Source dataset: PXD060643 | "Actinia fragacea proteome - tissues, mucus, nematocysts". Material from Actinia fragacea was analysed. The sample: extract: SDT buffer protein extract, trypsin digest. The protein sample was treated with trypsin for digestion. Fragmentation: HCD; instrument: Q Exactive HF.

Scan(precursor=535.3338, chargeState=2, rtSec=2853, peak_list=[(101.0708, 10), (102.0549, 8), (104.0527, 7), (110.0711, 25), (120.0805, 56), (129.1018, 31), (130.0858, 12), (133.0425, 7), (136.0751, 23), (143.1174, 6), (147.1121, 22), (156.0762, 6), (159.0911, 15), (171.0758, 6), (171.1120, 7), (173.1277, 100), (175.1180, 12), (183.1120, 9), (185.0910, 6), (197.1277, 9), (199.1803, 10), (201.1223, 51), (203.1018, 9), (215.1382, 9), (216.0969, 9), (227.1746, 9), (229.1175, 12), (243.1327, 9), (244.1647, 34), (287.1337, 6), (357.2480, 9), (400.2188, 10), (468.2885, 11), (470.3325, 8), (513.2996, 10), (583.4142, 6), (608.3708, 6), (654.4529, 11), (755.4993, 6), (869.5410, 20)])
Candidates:
1. SLNTAILLPK: 99%
Modifications: none; Elemental formula: C49H88N12O14; Precursor mass error: -1.2 ppm; Share of listed intensity explained: 57%; Bond coverage: 8 of 9; Peptide ends: one end was not made by the enzyme; Stretches of unproven order: S1-L2
Annotated peaks: 129.1018 -> y1-H2O, 130.0858 -> y1-NH3, 147.1121 -> y1, 173.1277 -> a2, 183.1120 -> b2-H2O, 199.1803 -> internal IL-CO, 201.1223 -> b2, 216.0969 -> internal NT, 227.1746 -> internal IL, 244.1647 -> y2, 287.1337 -> internal NTA, 357.2480 -> y3, 400.2188 -> internal LNTA, 470.3325 -> y4, 583.4142 -> y5, 654.4529 -> y6, 755.4993 -> y7, 869.5410 -> y8